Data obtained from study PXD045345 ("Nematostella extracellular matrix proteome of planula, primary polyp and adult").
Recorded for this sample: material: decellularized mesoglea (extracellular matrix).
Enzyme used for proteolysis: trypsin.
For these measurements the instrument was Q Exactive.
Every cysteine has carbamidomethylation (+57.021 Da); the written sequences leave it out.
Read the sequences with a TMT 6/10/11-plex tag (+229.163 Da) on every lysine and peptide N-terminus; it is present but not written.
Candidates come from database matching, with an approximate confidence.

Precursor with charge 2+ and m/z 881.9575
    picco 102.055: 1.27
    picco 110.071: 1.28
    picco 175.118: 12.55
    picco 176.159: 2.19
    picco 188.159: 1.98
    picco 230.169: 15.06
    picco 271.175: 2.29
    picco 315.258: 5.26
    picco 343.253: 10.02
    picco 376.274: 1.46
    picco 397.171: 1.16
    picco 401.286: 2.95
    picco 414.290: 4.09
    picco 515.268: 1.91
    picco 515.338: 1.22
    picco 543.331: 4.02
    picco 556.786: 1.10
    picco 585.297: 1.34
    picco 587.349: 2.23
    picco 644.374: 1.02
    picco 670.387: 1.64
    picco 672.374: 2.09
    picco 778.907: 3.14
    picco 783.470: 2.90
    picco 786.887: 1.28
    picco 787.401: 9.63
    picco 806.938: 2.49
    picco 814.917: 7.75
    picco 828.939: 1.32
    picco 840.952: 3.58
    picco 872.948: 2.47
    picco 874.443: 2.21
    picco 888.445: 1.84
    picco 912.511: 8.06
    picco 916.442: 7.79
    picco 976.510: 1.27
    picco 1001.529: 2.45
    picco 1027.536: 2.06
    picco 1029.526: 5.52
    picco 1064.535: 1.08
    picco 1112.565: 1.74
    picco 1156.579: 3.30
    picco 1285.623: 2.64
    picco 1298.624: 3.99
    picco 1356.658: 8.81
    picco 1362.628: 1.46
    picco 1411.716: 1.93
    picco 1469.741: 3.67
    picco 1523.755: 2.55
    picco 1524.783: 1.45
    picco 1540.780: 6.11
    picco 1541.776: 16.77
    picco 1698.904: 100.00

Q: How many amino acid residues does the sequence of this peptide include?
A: Residue count: 13.

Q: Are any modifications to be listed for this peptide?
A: Yes, the peptide bears oxidation on M8.

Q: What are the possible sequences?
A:
- LAEEDELM(ox)GELLR (99%)

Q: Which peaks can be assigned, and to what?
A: y1 175.118 | y3 401.286 | y5 587.349 | y8 976.510 | b1 343.253 | b2 414.290 | b3 543.331 | b4 672.374 | b5 787.401 | b6 916.442 | b7 1029.526 | b10 1362.628 | y2-NH3 271.175 | y6-CH4SO 670.387 | y7-CH4SO 783.470 | y8-CH4SO 912.511 | y9-CH4SO 1027.536 | y10-CH4SO 1156.579 | y11-CH4SO 1285.623 | y12-CH4SO 1356.658 | b8-CH4SO 1112.565 | b10-CH4SO 1298.624 | b11-CH4SO 1411.716 | a1 315.258 | a3 515.338 | a6 888.445 | a7 1001.529 | parent-H2O 2+ 872.948 | E immonium 102.055 | cleaved tag 230.169

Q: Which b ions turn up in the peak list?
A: b1, b2, b3, b4, b5, b6, b7 and b10.

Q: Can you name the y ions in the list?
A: y1, y3, y5 and y8.